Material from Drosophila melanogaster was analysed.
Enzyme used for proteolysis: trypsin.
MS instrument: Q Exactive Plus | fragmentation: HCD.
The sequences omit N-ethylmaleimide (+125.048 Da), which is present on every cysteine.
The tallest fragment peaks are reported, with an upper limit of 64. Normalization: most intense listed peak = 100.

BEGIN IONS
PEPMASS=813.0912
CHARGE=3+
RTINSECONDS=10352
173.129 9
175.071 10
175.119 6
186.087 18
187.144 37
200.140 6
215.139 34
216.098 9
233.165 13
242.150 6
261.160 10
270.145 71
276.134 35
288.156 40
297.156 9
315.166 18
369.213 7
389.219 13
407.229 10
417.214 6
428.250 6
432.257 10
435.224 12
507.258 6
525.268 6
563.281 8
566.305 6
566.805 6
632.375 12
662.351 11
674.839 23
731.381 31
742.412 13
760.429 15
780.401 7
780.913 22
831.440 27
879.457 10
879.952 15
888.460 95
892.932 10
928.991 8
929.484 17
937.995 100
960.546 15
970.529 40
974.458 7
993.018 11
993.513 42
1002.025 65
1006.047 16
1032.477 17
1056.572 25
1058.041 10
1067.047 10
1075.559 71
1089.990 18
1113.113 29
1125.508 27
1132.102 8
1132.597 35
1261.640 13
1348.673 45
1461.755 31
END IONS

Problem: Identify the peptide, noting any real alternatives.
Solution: SSLFQVNTVISEGDTVQSLREK, high

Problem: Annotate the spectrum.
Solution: 175.071 b2; 216.098 NT internal; 233.165 LF-CO internal; 261.160 LF internal; 270.145 b3-H2O; 276.134 FQ internal; 288.156 b3; 297.156 VNT-H2O internal; 315.166 VNT internal; 389.219 LFQ internal; 407.229 a4; 417.214 b4-H2O; 428.250 NTVI internal; 432.257 y3; 435.224 b4; 563.281 b5; 566.805 y10^2+; 632.375 y5; 662.351 b6; 674.839 y12^2+; 731.381 y13^2+; 760.429 y6; 780.913 y14^2+; 831.440 y15^2+; 879.457 y16-H2O^2+; 879.952 y16-NH3^2+; 888.460 y16^2+; 928.991 y17-H2O^2+; 929.484 y17-NH3^2+; 937.995 y17^2+; 960.546 y8; 993.018 y18-H2O^2+; 993.513 y18-NH3^2+; 1002.025 y18^2+; 1067.047 y19-NH3^2+; 1132.102 y20^2+; 1132.597 y10; 1261.640 y11; 1348.673 y12; 1461.755 y13

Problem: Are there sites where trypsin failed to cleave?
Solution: Total missed: 1 (after R20).

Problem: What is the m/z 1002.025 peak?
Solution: At m/z 1002.025 the ion is y18^2+, which denotes the last 18 residues (QVNTVISEGDTVQSLREK), charge 2+.

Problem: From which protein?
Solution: leucine--tRNA ligase (LeuRS, Q8MRF8), residues 1085 to 1106; number of other genes with the same peptide: 1.

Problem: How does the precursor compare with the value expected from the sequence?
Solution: The m/z calculates to 813.0905, so the error is +0.9 ppm.